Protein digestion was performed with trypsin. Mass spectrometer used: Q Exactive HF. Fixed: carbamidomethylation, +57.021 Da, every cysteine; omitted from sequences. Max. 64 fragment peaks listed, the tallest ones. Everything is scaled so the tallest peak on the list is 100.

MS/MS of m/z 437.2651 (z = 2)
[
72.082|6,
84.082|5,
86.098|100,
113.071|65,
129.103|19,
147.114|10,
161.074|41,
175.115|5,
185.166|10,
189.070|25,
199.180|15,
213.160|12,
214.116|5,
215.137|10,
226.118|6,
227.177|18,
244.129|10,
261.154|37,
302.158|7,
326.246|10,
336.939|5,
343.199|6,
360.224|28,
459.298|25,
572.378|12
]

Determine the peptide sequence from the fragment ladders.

Precursor: m/z 437.2651; charge: 2+; neutral mass: 872.516 Da.

Reading from the C-terminal end, the y series starts at water plus a proton (19.018):
y1 147.114: +128.096 = K
y2 261.154: +114.040 = N
y3 360.224: +99.070 = V
y4 459.298: +99.074 = V
y5 572.378: +113.080 = L/I
From the end of the y ladder to the whole peptide (MH+): 301.14 = a gap of unknown composition

b ions read from the N-terminal end; the starting point is a proton (1.007):
b2 189.070: +188.063 = possibly G + M, or S + T
b3 302.158: +113.088 = L/I

Putting the steps together: <gap 188.063>LLVVNK. This is not a full sequence. Each L may be isoleucine.

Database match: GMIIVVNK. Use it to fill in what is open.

188.063 = GM (calculated 188.062)
The whole peptide comes to 872.515 Da, against 872.516 measured.

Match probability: 0.99
Explained peaks: 72.082 imm. V | 84.082 imm. K-NH3 | 86.098 imm. L/I | 129.103 y1-H2O | 147.114 y1 | 161.074 a2 | 185.166 internal IV-CO | 189.070 b2 | 199.180 internal II-CO | 213.160 internal IV | 227.177 internal II | 244.129 y2-NH3 | 261.154 y2 | 302.158 b3 | 326.246 internal IIV | 343.199 y3-NH3 | 360.224 y3 | 459.298 y4 | 572.378 y5